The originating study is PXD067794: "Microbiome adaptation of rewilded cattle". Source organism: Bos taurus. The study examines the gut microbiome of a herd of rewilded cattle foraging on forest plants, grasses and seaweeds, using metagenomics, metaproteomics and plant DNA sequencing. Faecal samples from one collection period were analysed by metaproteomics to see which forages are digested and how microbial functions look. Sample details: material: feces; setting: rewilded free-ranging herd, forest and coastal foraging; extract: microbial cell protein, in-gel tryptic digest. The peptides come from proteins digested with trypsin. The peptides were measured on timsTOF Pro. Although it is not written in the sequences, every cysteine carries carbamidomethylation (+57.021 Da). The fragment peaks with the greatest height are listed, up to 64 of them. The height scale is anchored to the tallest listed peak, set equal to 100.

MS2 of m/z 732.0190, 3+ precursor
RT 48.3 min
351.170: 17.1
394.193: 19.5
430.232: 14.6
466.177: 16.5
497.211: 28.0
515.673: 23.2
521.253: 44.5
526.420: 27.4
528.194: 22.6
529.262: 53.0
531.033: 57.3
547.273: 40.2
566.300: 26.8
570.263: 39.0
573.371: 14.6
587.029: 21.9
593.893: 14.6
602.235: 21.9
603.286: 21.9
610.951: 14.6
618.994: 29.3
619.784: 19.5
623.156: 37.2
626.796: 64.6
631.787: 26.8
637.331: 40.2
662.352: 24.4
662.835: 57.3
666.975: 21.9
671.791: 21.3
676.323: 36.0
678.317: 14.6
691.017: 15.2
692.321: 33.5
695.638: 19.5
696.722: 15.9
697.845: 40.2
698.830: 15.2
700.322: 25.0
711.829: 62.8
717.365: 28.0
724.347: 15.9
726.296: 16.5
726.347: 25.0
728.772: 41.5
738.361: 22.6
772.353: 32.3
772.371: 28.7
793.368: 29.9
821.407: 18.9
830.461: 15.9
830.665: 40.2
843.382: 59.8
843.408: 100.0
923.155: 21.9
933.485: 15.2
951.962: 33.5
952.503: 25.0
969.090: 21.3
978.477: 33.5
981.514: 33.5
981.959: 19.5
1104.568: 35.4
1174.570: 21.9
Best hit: AGYSDKVVIGM[Oxidation]DVAASEFYR
Reliability: probable, 90%
Runners-up: none
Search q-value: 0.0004; Protein: Alpha-enolase (ENO1, Q9XSJ4); Species: Bos taurus; Residues the ladder does not order: A1-Y3, S4-I9, G10-D12, S16-R20
Interpreted peaks: 351.170 (y5 2+); 626.796 (b12 2+); 676.323 (b13 2+); 726.347 (precursor-NH3 3+); 738.361 (b15-H2O 2+); 772.371 (y6); 843.408 (y7); 933.485 (b9); 951.962 (y17 2+)